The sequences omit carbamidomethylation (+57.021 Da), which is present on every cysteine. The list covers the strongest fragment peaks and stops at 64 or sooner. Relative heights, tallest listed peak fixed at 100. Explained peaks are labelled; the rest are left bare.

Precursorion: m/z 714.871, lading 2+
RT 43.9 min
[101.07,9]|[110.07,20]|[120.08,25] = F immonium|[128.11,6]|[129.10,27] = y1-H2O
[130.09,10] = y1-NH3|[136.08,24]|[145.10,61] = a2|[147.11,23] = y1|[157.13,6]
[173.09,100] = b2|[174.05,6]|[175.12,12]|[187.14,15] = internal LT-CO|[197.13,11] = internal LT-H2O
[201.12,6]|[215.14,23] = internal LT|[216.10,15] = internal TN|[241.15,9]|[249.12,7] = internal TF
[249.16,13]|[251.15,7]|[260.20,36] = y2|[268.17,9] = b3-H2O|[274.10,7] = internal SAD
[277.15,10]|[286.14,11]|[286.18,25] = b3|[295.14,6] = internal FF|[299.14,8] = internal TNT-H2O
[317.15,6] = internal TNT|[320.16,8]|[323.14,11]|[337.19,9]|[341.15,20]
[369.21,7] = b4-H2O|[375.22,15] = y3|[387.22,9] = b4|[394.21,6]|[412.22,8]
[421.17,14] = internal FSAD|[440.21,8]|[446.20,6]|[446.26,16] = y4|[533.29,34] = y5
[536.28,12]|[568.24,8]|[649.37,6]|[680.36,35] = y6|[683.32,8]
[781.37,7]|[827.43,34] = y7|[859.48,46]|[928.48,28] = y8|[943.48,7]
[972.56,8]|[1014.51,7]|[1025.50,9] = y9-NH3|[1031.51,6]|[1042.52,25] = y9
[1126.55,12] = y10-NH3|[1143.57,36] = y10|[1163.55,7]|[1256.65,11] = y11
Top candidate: TALTNTFFSADIK
P(correct): 99%
Also possible: none close
Modifications: none
Calculated monoisotopic mass: 1427.7296 Da
Explained intensity: 68%
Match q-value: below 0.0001
Protein's organism: Prevotella intermedia
Neutral mass: 1427.727 Da

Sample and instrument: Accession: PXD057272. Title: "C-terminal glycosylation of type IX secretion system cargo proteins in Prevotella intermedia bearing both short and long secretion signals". The sample was obtained from Prevotella intermedia ATCC 25611 = DSM 20706. Protease for the digest: trypsin. Mass spectrometer used: Orbitrap Fusion Lumos.